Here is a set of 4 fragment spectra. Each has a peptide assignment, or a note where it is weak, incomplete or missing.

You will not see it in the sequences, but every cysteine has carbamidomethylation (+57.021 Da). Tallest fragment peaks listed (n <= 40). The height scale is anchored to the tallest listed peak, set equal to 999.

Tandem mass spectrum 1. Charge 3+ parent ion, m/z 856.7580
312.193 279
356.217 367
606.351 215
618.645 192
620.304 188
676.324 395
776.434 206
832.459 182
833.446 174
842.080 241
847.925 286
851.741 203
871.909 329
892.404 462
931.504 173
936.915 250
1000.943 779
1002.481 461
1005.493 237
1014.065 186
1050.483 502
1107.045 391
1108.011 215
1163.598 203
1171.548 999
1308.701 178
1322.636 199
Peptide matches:
1. LIELVEESGISELEISEGEESVR and a sodium ion in place of a proton (+21.982 Da), position not fixed by the fragments (40%)
2. another sequence or form (60%)
Peak annotations: b3 at 356.217 | y6 at 676.324 | y16^2 at 871.909 | y8 at 892.404 | y18^2 at 1000.943 | y9 at 1005.493 | y19^2 at 1050.483 | y20^2 at 1107.045 | y21^2 at 1171.548

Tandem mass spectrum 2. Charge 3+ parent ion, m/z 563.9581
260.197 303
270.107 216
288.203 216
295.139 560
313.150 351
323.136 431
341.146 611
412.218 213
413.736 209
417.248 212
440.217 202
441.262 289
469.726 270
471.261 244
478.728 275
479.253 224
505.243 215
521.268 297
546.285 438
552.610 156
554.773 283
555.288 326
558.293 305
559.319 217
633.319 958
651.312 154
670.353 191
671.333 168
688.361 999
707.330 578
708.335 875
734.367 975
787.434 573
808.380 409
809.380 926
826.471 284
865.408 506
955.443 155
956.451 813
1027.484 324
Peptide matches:
1. HYGALQGLDKSETAAK with an M+1 precursor (40%)
2. another sequence or form (60%)
Peak annotations: y6-17^2 at 295.139 | b9-17^2 at 469.726

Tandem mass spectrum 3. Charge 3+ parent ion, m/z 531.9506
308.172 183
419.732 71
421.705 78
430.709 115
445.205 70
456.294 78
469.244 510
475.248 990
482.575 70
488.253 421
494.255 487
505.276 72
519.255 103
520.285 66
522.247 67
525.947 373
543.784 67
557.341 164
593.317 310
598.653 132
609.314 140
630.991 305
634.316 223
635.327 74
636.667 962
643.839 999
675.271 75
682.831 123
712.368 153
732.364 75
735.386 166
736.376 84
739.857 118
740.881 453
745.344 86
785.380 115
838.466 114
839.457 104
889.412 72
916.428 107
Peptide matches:
1. IGHTVEREDTPAVR[Methyl] (85%)
2. another sequence or form (15%)
Modified residues: methylation on R14
Chemical formula: C67H112N22O23
Share of listed intensity explained: 50%
Peak annotations: b3 at 308.172 | y4 at 456.294 | y12^3 at 475.248 | y13^3 at 494.255 | b9^2 at 519.255 | p-18^3 at 525.947 | y9^2 at 543.784 | y5 at 557.341 | y10^2 at 593.317 | y11-17^2 at 635.327 | y11^2 at 643.839 | y12^2 at 712.368 | y13-17^2 at 732.364 | y13^2 at 740.881

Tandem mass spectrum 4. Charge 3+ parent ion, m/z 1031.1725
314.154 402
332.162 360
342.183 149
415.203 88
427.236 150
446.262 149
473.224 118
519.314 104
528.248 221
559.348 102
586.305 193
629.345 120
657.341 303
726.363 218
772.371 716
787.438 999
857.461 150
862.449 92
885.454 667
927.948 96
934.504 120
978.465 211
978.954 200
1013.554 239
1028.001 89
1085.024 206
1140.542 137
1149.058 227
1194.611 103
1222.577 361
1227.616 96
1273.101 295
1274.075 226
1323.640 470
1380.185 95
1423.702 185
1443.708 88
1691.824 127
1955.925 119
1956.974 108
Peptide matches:
1. MLSITTFQNVTYTFSEHEVDIDSTIAK with an M+1 precursor (99%)
Modified residues: none
Chemical formula: C137H212N32O47S
Share of listed intensity explained: 44%
Peak annotations: b3-18 at 314.154 | b3 at 332.162 | b4-18 at 427.236 | y5 at 519.314 | b6-18 at 629.345 | y8 at 862.449 | y16^2 at 927.948 | y17^2 at 978.465 | y18^2 at 1028.001 | y19^2 at 1085.024 | y20-17^2 at 1140.542 | y20^2 at 1149.058 | y21^2 at 1222.577 | y11 at 1227.616 | y22^2 at 1273.101 | y23^2 at 1323.640 | y24^2 at 1380.185 | y25^2 at 1423.702 | y13 at 1443.708 | y15 at 1691.824 | y17 at 1955.925

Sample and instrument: Proteolytic enzyme: trypsin. Note that the data were acquired on Orbitrap Exploris 480 with HCD fragmentation.